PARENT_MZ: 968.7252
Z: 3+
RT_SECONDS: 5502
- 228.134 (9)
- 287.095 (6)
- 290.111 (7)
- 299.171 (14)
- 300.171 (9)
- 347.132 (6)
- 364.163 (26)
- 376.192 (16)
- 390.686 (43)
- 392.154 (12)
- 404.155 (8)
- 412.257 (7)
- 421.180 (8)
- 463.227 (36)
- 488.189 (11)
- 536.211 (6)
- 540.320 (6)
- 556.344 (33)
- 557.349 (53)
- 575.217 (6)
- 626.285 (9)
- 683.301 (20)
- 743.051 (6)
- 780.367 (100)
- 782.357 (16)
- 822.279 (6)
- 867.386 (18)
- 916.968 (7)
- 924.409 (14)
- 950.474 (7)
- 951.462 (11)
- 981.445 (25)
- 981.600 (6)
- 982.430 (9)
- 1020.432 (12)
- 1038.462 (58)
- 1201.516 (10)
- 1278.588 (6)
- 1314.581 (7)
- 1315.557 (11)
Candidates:
- GGGGYGGSGDGYNGFGNDGGYGGGSPGYSGGSR - 0.90
Mods: none
Molecular formula: C120H162N38O48
Intensity explained: 59%
Cleavages seen: 12 of 32
Protein match: Heterogeneous nuclear ribonucleoprotein A1 (Hnrnpa1, Q5EBP8)
Taxon: Mus musculus
Neutral mass: 2903.154 Da
Assignments: 287.095 is int GND, 376.192 is y4, 390.686 is y8++, 392.154 is b5, 463.227 is y5, 488.189 is b7-H2O, 575.217 is b8-H2O, 626.285 is y6, 683.301 is y7, 780.367 is y8, 867.386 is y9, 924.409 is y10, 981.445 is y11, 1020.432 is y12-H2O, 1038.462 is y12, 1201.516 is y13, 1315.557 is y15

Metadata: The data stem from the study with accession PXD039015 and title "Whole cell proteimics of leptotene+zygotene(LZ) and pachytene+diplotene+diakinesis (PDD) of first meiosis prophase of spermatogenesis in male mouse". The sample was taken from Mus musculus. Proteins were cut into peptides with trypsin. Instrument: Q Exactive Plus; fragmentation: HCD.